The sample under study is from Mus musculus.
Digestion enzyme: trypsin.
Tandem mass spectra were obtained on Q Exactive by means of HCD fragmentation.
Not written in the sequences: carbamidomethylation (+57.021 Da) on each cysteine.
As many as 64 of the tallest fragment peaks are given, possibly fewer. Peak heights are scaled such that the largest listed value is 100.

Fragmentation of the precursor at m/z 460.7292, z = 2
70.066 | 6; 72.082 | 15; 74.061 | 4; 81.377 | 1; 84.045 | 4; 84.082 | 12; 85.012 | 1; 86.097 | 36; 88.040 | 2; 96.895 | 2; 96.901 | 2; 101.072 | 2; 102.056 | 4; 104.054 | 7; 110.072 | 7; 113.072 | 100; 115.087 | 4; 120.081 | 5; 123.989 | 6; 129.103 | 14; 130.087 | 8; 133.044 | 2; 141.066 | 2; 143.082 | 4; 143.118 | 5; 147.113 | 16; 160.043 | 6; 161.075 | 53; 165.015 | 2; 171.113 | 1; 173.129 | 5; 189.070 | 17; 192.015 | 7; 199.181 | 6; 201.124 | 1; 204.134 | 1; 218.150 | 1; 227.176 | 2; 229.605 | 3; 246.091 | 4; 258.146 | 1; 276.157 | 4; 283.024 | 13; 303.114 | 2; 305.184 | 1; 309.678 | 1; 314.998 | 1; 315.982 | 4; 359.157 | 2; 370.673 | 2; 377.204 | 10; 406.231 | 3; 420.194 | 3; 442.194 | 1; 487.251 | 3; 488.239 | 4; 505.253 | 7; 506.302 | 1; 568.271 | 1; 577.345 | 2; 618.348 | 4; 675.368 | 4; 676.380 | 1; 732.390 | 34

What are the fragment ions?
147.11  y1 +K
276.16  y2 +E
377.20  y3 +T
618.35  y5 +IQ
309.68  y5(2+)
675.37  y6 +G
732.39  y7 +G
189.07  b2 +GM
246.09  b3 +G
303.11  b4 +G
129.10  y1-H2O
130.09  y1-NH3
258.15  y2-H2O
487.25  y4-H2O
488.24  y4-NH3
161.08  a2
143.12  int GI-CO
171.11  int GI
359.16  int QTE
74.06  immonium T
84.05  immonium E-H2O
84.08  immonium K-NH3
86.10  immonium L/I
101.07  immonium Q
102.06  immonium E
104.05  immonium M

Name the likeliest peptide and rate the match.
GMGGIQTEK
Est. probability: 0.99

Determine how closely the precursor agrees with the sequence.
The error is +0.6 ppm relative to the theoretical m/z of 460.7289.

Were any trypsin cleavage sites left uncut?
Missed sites: 0.

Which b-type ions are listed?
b2, b3 and b4.